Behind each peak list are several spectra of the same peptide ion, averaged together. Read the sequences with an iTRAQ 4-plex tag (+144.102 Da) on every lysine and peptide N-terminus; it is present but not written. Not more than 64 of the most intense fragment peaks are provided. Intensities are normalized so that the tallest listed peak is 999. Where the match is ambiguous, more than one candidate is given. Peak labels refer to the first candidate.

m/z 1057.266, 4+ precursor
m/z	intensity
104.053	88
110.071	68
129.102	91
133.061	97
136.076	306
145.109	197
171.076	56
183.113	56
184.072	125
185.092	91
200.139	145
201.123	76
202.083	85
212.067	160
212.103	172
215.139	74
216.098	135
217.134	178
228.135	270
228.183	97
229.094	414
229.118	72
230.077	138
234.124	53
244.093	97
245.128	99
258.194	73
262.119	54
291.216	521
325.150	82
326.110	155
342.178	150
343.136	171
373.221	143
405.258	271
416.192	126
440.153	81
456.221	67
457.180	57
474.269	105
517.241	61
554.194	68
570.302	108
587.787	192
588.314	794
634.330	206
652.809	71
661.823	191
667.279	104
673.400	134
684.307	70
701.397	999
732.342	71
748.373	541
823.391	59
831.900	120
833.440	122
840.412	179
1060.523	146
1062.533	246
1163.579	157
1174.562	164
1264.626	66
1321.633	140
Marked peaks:
y1 +K 291.22
y2 +N 405.26
y4 +DN 634.33
y5 +N 748.37
y8 +SNI 1062.53
y9 +T 1163.58
y10 +T 1264.63
y14(2+) 840.41
b1 +I 258.19
b2 +D 373.22
b3 +T 474.27
b4 +N 588.31
b5 +I 701.40
b8 +MNN 1060.52
b9 +N 1174.56
b10 +F 1321.63
y14-NH3(2+) 831.90
b4-H2O 570.30
a5 673.40
int(SN-H2O) 184.07
int(NI-CO) 200.14
int(SN) 202.08
int(NP) 212.10
int(IT) 215.14
int(TN) 216.10
int(IM-CO) 217.13
int(NI) 228.14
int(NN) 229.09
int(ND) 230.08
int(NF-CO) 234.12
int(IM) 245.13
int(NF) 262.12
int(INN) 342.18
int(NNN) 343.14
int(NPFG) 416.19
int(INNN) 456.22
int(NNNN) 457.18
int(PFGNT) 517.24
imm M 104.05
intact tag 145.11
Rank 1: IDTNIMNNNFINNNNNIITTNPFGNTTSNINDNNK, high, 90%
Theoretical neutral mass: 4225.0338 Da | Bonds covered: 16 of 34

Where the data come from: Sample origin: Plasmodium falciparum. The experiment used HCD for fragmentation.